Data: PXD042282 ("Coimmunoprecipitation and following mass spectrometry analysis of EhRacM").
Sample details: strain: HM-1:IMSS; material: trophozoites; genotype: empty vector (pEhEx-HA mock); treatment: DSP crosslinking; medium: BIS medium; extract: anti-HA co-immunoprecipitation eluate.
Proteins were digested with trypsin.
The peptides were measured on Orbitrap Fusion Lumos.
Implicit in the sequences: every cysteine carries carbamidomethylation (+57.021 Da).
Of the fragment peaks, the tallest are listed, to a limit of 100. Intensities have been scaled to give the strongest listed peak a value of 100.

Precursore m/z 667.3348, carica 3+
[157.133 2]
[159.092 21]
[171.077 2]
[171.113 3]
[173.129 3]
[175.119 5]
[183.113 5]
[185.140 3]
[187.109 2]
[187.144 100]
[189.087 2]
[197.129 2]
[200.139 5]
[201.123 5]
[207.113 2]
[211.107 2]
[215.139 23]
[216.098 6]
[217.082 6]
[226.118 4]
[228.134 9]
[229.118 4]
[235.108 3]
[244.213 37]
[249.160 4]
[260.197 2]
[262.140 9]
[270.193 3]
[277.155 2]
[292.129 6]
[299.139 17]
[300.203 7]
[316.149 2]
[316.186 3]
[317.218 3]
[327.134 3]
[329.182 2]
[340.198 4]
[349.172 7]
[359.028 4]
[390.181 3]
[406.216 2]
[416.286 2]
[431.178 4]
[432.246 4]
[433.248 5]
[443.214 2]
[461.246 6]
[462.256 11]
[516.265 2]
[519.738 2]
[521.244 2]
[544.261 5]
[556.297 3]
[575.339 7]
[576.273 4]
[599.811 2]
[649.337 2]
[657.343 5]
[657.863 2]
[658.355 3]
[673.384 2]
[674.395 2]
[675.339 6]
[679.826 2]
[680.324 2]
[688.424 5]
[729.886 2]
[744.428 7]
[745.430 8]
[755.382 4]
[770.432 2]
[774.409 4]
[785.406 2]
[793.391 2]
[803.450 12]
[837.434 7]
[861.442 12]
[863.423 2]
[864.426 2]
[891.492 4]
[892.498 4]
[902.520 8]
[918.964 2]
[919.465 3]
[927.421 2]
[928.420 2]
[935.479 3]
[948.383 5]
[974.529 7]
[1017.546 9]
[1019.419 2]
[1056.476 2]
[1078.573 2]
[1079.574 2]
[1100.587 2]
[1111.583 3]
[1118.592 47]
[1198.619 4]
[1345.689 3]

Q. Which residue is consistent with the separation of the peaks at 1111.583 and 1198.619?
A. Here the gap is 87.036, a match for serine (S) with its residue mass of 87.032.

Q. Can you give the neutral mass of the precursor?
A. By the relation M = (m/z − 1.00728) × 3, M is 1998.983 Da.

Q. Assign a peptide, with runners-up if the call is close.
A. YYSQLFSHLSVVDSAQR
Estimated confidence: 99%
Could also be: none

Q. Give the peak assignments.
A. y1 (175.119) | a2 (299.139) | b2 (327.134) | y4 (461.246) | y10²⁺ (556.297) | y5 (576.273) | y11²⁺ (599.811) | y6 (675.339) | y13²⁺ (729.886) | y7 (774.409) | y14-NH3²⁺ (785.406) | y15²⁺ (837.434) | y8 (861.442) | y16²⁺ (918.964) | y16²⁺ 13C (919.465) | y9 (974.529) | y10 (1111.583) | y11 (1198.619) | y12 (1345.689)

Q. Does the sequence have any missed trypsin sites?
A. Zero missed sites.

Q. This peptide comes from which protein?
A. Uncharacterized protein (EHI_028550, C4MB81), residues 1216 to 1232.

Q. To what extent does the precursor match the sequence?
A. Theoretical m/z 667.3339; mass error +1.3 ppm.

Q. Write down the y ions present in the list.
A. y1, y4, y5, y6, y7, y8, y9, y10, y11, y12, y13, y15 and y16.